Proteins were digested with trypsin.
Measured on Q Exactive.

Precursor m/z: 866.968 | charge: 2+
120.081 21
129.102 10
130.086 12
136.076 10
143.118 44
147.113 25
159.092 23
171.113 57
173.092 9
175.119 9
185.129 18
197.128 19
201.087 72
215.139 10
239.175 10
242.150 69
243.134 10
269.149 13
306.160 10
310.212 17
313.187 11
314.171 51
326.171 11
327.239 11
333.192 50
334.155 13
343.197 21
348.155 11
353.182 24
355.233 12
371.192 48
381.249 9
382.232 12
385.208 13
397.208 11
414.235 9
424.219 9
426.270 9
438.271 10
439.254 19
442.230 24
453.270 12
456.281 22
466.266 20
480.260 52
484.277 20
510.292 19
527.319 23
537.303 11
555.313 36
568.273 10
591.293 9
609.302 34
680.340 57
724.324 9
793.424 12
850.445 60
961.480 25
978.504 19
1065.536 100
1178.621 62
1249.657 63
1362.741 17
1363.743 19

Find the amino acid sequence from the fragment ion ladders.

The precursor, m/z 866.968 with charge state 2+, has neutral mass 1731.921 Da.

With water plus a proton (19.018) as the starting point, the y ladder from the C-terminus reads:
y1 147.113: +128.095 = K
y2 333.192: +186.079 = W
y3 480.260: +147.068 = F
y4 609.302: +129.042 = E
y5 680.340: +71.038 = A
y6 793.424: +113.084 = L/I
y7 850.445: +57.021 = G
y8 978.504: +128.059 = Q
y9 1065.536: +87.032 = S
y10 1178.621: +113.085 = L/I
y11 1249.657: +71.036 = A
y12 1362.741: +113.084 = L/I
From the last y ion to the whole peptide (MH+): 370.19 = a gap that this step does not resolve

b series, N-terminal residue first, counted from a proton (1.007):
b2 171.113: +170.106 = a gap that may be A + V, or G + L/I (this step gives no order)
b3 242.150: +71.037 = A
b4 371.192: +129.042 = E
b5 484.277: +113.085 = L/I
b6 555.313: +71.036 = A

Partial sequence: <gap 170.106>AELALSQGLAEFWK. Mass does not tell L from I, so L stands for either.

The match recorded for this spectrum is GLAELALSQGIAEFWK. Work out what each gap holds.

170.106 Da is GL, whose residues add up to 170.106.
Its calculated mass is 1731.920 Da, and the precursor gives 1731.921.

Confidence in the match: 99%
Assignments: 120.081 = immonium F; 129.102 = y1-H2O; 130.086 = y1-NH3; 143.118 = a2; 147.113 = y1; 159.092 = immonium W; 171.113 = b2; 173.092 = internal-AE-CO; 185.129 = internal-LA; 201.087 = internal-AE; 215.139 = internal-EL-CO; 242.150 = b3; 243.134 = internal-EL; 306.160 = internal-FW-CO; 314.171 = internal-LAE; 333.192 = y2; 334.155 = internal-FW; 343.197 = a4; 348.155 = internal-AEF; 353.182 = b4-H2O; 371.192 = b4; 385.208 = internal-AELA; 456.281 = a5; 466.266 = b5-H2O; 480.260 = y3; 484.277 = b5; 527.319 = a6; 537.303 = b6-H2O; 555.313 = b6; 591.293 = y4-H2O; 609.302 = y4; 680.340 = y5; 793.424 = y6; 850.445 = y7; 961.480 = y8-NH3; 978.504 = y8; 1065.536 = y9; 1178.621 = y10; 1249.657 = y11; 1362.741 = y12; 1363.743 = y12 M+1